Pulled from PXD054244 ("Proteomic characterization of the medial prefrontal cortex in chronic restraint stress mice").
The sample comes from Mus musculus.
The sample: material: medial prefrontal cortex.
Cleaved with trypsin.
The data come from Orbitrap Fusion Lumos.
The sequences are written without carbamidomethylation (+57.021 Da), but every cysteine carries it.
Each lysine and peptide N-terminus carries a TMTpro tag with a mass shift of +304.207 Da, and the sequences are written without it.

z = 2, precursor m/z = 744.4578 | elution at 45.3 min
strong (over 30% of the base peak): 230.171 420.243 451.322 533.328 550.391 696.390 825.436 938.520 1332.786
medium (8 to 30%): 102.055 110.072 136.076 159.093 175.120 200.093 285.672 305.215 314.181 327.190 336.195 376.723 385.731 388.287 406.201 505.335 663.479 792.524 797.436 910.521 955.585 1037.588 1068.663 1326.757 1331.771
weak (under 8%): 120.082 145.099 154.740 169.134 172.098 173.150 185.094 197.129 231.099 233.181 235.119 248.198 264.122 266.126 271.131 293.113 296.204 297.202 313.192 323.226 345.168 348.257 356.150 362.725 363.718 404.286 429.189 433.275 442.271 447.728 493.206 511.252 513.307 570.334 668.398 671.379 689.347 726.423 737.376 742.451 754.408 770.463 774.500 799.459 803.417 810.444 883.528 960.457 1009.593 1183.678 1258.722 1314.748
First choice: DIYELVK
Estimated probability: 0.99
Competing matches: none
Calculated mass: 1486.8892 Da; Share of listed intensity explained: 56%; Cleavages seen: 6 of 6; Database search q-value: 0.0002; Protein's organism: Mus musculus
Explained peaks: 451.322 is y_1, 550.391 is y_2, 663.479 is y_3, 792.524 is y_4, 955.585 is y_5, 1068.663 is y_6, 420.243 is b_1, 533.328 is b_2, 696.390 is b_3, 825.436 is b_4, 938.520 is b_5, 1037.588 is b_6, 505.335 is a_2, 668.398 is a_3, 797.436 is a_4, 910.521 is a_5, 1009.593 is a_6, 293.113 is int(YE), 406.201 is int(IYE), 102.055 is E immonium, 136.076 is Y immonium, 305.215 is intact tag